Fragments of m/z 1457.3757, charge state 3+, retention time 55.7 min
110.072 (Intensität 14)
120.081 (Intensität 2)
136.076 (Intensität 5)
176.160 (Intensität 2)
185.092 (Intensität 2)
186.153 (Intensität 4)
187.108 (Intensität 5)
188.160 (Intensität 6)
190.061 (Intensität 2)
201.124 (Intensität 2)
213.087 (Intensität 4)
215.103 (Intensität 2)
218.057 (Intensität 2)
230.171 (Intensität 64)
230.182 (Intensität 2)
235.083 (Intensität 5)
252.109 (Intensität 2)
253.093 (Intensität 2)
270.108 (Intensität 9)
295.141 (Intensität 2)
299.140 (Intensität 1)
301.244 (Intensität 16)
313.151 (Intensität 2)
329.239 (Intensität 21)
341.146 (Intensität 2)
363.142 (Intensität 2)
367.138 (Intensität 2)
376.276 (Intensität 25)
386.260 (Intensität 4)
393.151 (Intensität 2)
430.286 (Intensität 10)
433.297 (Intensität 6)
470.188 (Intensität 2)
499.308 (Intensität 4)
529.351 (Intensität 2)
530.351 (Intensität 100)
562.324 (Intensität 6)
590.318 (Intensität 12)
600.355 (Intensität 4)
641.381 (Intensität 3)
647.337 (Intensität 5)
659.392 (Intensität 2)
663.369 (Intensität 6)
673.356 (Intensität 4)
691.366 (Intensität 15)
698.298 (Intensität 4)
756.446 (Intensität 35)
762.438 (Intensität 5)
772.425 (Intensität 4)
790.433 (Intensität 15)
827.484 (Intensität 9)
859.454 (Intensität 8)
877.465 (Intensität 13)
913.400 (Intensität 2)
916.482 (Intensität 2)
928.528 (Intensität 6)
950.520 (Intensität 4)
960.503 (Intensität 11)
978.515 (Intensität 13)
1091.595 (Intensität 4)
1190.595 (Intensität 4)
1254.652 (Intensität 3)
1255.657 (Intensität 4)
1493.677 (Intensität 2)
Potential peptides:
* [TMT6plex]-VTC[Carbamidomethyl]TVSTPDGAELDVDVVENHDGTFDIYYTAPEPGK[TMT6plex] (probable)
Modifications: a TMT 6/10/11-plex tag on the N-terminus, carbamidomethylation on C3 and a TMT 6/10/11-plex tag on K36 | Bond coverage: 17 of 35 | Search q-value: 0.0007 | From protein: Filamin-C (Flnc, Q8VHX6) | Taxon: Mus musculus | Order not shown by the fragments: P8-D9, G10-I27
Annotation: y1 (376.28); y2 (433.30); y3 (530.35); y4 (659.39); y5 (756.45); y6 (827.48); y7 (928.53); y8 (1091.60); y9 (1254.65); b1 (329.24); b2 (430.29); b3 (590.32); b4 (691.37); b5 (790.43); b6 (877.47); b7 (978.52); b9 (1190.60); y4-H2O (641.38); b4-H2O (673.36); b5-H2O (772.43); b6-H2O (859.45); b7-H2O (960.50); b26-NH3++ (1493.68); a1 (301.24); a3 (562.32); a4 (663.37); a5 (762.44); a7 (950.52); internal-PD-CO (185.09); internal-VS (187.11); internal-TV (201.12); internal-PD (213.09); internal-DV (215.10); internal-NH (252.11); internal-HD (253.09); internal-PDG (270.11); internal-PDGA (341.15); internal-NHD (367.14); internal-PDGAE (470.19); H immonium (110.07); F immonium (120.08); Y immonium (136.08); whole tag (230.17); y9 isotope (1255.66)

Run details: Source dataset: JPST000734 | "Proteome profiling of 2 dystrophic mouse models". The biological source of the sample is Mus musculus. Experimental condition: strain: C57BL/6 background; material: tibialis anterior muscle; health: mixed: healthy and Duchenne muscular dystrophy models; time: 80 weeks of age; multiplexed genotypes: wild type, mdx, mdx52 (3 mice each); fraction: IEF fraction 07. Digestion enzyme: trypsin. Data were collected with HCD fragmentation on Q Exactive.